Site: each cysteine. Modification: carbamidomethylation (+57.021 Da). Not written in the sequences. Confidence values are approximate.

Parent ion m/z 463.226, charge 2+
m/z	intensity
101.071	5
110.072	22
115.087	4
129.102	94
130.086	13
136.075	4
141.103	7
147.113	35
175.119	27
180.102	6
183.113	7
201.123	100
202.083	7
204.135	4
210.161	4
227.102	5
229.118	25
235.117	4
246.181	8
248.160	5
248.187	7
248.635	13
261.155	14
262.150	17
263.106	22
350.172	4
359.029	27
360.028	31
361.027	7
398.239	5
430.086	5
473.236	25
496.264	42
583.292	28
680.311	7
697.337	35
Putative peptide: DLNSPHSR, very strong
Modifications: none
Share of listed intensity explained: 48%
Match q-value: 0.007
Organism: Homo sapiens
Precursor neutral mass: 924.437 Da
Fragment assignments:
101.071	5	none
110.072	22	immonium H
115.087	4	none
129.102	94	none
130.086	13	none
136.075	4	none
141.103	7	none
147.113	35	none
175.119	27	y(1)+
180.102	6	none
183.113	7	none
201.123	100	a(2)+
202.083	7	NS internal
204.135	4	none
210.161	4	none
227.102	5	none
229.118	25	b(2)+
235.117	4	PH internal
246.181	8	none
248.160	5	none
248.187	7	none
248.635	13	y(4)++
261.155	14	none
262.150	17	y(2)+
263.106	22	none
350.172	4	none
359.029	27	none
360.028	31	none
361.027	7	none
398.239	5	none
430.086	5	none
473.236	25	none
496.264	42	y(4)+
583.292	28	y(5)+
680.311	7	y(6)-NH3+
697.337	35	y(6)+

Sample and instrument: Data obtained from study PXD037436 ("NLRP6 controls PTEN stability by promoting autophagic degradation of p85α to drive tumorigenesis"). The sample derives from Homo sapiens. Recorded for this sample: treatment: Flag-p85α plasmid transfection; extract: anti-Flag immunoprecipitation, SDS-PAGE in-gel digest. Proteins were cut into peptides with trypsin. These are HCD spectra acquired on Q Exactive.